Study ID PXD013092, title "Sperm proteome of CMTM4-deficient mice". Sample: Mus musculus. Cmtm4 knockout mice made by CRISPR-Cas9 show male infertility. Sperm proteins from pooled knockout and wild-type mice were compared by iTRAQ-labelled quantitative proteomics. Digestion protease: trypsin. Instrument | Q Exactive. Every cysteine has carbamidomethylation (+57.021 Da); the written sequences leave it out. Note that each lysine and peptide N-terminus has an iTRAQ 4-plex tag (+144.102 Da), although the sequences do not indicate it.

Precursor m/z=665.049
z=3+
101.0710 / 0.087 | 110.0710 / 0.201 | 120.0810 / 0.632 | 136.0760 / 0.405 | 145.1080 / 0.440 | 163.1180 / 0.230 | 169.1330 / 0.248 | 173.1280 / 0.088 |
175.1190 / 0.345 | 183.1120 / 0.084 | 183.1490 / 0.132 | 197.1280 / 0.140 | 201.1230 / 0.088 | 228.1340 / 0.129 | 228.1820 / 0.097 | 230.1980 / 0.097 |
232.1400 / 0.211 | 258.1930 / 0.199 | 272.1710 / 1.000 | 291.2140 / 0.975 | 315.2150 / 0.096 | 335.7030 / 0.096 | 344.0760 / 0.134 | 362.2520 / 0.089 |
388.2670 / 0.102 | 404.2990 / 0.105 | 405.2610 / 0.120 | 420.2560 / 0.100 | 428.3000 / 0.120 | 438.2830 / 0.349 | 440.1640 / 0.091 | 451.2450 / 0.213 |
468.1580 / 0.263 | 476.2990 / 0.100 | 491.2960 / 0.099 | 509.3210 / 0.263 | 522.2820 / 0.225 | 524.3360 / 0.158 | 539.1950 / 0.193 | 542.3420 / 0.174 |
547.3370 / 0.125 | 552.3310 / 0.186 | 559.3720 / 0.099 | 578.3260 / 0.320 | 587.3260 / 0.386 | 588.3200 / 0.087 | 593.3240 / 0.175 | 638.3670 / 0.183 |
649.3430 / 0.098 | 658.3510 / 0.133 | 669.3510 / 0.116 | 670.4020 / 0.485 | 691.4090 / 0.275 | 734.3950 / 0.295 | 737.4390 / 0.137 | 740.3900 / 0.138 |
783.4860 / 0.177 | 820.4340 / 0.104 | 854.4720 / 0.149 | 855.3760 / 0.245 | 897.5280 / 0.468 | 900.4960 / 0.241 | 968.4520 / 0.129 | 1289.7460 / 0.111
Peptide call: LGINQINPVYVEAFK (99%)
Mods: only the fixed ones | Elemental formula: C88[13C]6H149N21[15N]2O24 | Monoisotopic mass: 1992.1288 Da | Bond coverage: 13 of 14 | Neutral mass: 1992.125 Da | Order not fixed by the main ion series: P8-V9
Fragment annotation: 101.0710 (immonium Q), 120.0810 (immonium F), 136.0760 (immonium Y), 145.1080 (intact tag), 230.1980 (a1+), 258.1930 (b1+), 291.2140 (y1+), 315.2150 (b2+), 428.3000 (b3+), 438.2830 (y2+), 509.3210 (y3+), 524.3360 (b4-H2O+), 542.3420 (b4+), 638.3670 (y4+), 670.4020 (b5+), 737.4390 (y5+), 783.4860 (b6+), 897.5280 (b7+), 900.4960 (y6+)